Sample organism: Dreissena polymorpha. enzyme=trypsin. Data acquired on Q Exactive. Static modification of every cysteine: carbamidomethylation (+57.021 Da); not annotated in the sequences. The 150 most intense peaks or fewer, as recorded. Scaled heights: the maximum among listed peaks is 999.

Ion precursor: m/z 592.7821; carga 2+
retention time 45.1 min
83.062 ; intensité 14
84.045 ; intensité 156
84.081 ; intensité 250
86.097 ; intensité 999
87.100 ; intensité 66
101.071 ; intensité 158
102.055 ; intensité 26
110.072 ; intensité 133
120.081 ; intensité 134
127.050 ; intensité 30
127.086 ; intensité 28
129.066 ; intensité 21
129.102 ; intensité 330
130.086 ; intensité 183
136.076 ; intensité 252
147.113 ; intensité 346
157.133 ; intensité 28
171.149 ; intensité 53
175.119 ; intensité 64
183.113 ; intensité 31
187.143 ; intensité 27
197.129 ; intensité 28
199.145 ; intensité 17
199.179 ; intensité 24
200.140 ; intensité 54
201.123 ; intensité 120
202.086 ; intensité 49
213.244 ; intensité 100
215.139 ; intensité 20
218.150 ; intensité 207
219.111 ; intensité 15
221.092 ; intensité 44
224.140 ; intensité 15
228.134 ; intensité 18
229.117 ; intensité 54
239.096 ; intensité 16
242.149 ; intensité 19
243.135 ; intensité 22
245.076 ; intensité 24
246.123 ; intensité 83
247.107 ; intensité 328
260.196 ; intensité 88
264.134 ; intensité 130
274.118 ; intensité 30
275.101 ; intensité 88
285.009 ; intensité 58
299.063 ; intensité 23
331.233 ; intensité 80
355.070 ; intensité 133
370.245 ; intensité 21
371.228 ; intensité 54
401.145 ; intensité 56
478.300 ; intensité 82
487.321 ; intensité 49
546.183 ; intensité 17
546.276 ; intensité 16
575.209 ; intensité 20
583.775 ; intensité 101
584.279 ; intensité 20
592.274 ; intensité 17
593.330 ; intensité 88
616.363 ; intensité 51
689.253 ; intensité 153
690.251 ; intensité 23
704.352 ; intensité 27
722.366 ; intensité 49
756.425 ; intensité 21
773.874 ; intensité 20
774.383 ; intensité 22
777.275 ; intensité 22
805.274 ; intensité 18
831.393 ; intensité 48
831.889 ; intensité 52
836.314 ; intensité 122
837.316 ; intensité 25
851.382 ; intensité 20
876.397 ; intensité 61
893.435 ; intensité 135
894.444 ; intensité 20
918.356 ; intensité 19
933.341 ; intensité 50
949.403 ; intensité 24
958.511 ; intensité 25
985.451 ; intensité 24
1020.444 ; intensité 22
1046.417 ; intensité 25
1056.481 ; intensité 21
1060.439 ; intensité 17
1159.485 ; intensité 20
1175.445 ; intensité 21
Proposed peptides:
1) QYGNEDFLAK (99%)
Modified residues: none; Formula: C53H77N13O18; Theoretical neutral mass: 1183.5510 Da; Intensity explained: 66%; Cleavages seen: 6 of 9; Species: Dreissena polymorpha; Neutral mass: 1183.550 Da; Order taken from the database: Q1-Y2, G3-N4, E5-D6
Peak identities:
* 84.05 = imm(E-H2O)
* 84.08 = imm(K-NH3)
* 86.10 = imm(L/I)
* 87.10 = imm(L/I) M+1
* 101.07 = a1
* 102.06 = imm(E)
* 120.08 = imm(F)
* 129.10 = y1-H2O
* 130.09 = y1-NH3
* 136.08 = imm(Y)
* 147.11 = y1
* 200.14 = y2-H2O
* 201.12 = y2-NH3
* 218.15 = y2
* 221.09 = internal-YG
* 245.08 = internal-ED
* 264.13 = a2
* 274.12 = b2-H2O
* 275.10 = b2-NH3
* 331.23 = y3
* 478.30 = y4
* 575.21 = b5-NH3
* 583.78 = precursor-H2O 2+
* 584.28 = precursor-H2O 2+ M+1
* 689.25 = b6-H2O
* 690.25 = b6-H2O M+1
* 704.35 = y6-H2O
* 722.37 = y6
* 836.31 = b7-H2O
* 837.32 = b7-H2O M+1
* 876.40 = y8-NH3
* 893.44 = y8
* 894.44 = y8 M+1
* 949.40 = b8-H2O
* 1020.44 = b9-H2O